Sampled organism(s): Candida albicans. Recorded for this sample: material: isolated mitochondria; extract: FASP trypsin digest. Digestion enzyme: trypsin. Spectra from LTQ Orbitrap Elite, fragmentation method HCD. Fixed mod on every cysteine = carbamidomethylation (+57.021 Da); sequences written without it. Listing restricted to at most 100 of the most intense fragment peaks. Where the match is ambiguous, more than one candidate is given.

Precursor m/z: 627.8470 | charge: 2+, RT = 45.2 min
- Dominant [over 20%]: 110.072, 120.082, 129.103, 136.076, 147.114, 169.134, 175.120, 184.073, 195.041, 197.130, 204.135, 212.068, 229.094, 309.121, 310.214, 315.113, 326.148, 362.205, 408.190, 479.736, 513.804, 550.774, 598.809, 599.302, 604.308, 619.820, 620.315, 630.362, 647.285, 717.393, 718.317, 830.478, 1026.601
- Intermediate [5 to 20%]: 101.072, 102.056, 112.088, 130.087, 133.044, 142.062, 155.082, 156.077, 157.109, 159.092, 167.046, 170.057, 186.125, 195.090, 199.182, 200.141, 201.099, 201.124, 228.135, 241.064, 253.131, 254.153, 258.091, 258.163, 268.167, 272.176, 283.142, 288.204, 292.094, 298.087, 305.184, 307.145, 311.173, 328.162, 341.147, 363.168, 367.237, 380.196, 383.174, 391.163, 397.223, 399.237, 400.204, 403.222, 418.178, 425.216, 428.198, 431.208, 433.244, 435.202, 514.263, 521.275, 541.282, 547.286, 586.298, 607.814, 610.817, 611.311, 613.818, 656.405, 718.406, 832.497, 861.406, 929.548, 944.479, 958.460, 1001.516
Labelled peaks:
129.103	y1-18
130.087	y1-17
147.114	y1
186.125	y2-18
201.099	a2
204.135	y2
212.068	b2-17
229.094	b2
305.184	y3
309.121	b3-17
310.214	int. PVL
311.173	int. NPV
326.148	b3
362.205	y4
397.223	a4
408.190	b4-17
425.216	b4
433.244	y5
513.804	y11^2+
521.275	b5-17
547.286	y6
586.298	y7-18
604.308	y7
717.393	y8
830.478	y9
929.548	y10
1026.601	y11
Ranked matches:
* NNPVLIGNAGTGK, 99%
Calculated monoisotopic mass: 1253.6728 Da
Precursor mass error: +5.3 ppm
Share of listed intensity explained: 39%
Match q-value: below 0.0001
Source protein: Heat shock protein 78, mitochondrial (HSP78, Q96UX5)
Protein positions: 127-139
Observed mass: 1253.679 Da